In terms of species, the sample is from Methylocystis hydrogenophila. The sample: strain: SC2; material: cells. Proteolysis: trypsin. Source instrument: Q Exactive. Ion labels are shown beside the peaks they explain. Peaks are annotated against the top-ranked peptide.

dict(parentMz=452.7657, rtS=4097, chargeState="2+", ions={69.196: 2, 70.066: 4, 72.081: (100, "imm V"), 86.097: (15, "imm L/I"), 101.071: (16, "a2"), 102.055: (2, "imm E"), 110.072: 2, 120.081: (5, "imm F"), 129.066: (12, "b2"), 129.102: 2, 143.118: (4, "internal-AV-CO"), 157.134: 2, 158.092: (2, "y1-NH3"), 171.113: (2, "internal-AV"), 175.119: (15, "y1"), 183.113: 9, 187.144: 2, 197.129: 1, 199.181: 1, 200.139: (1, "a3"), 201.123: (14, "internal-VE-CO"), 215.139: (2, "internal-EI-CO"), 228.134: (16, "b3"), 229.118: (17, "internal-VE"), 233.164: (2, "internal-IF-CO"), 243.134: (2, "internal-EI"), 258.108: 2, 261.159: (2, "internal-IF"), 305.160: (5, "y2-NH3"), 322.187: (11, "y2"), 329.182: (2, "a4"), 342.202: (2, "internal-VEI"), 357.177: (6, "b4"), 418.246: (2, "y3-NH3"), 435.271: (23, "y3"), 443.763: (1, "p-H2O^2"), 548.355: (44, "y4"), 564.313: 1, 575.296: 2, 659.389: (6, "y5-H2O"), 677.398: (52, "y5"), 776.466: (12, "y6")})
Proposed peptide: GAVEIIFR (prob. 0.99)
Modifications: none | Error: -1.1 ppm | Backbone bonds with an ion: 6 of 7 | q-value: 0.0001